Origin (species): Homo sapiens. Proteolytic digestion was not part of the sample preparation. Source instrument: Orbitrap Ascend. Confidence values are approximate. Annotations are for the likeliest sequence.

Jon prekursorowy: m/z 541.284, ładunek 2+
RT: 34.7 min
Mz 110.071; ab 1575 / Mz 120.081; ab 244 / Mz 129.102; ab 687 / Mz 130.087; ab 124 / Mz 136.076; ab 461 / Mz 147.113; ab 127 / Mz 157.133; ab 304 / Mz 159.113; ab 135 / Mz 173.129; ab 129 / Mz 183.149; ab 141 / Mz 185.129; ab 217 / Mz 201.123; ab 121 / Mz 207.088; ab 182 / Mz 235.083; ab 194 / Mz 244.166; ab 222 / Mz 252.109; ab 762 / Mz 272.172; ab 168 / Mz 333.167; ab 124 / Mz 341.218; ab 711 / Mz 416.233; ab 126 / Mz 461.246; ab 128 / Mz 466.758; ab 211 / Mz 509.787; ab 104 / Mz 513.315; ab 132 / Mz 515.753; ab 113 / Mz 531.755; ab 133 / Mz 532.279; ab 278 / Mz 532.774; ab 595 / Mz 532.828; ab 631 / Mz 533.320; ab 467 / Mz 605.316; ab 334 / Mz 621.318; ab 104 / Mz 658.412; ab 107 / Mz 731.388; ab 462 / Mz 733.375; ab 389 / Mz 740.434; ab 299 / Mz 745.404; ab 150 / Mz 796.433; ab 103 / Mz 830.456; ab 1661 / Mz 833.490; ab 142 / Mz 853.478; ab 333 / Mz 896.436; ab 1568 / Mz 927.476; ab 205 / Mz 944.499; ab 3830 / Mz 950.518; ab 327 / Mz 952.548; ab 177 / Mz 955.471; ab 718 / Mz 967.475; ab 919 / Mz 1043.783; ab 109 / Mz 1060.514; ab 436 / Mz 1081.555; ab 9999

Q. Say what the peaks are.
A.
immonium H	110.071
b2-NH3+	235.083
b2+	252.109
b3-H2O+	333.167
b7++	416.233
y4+	461.246
b8++	466.758
prec-H2O++	532.279
prec-NH3++	532.774
b5+	621.318
y6+	731.388
y7+	830.456
y8-NH3+	927.476
y8+	944.499
prec+	1081.555

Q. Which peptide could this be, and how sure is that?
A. HNVNRPLTM - firm
Probably mixed in: IAYQETVEK, 2+, precursor 540.78. Ions: y1+ 147.113, b2+ 185.129, y5+ 605.316, y6+ 733.375, y7+ 896.436, y8+ 967.475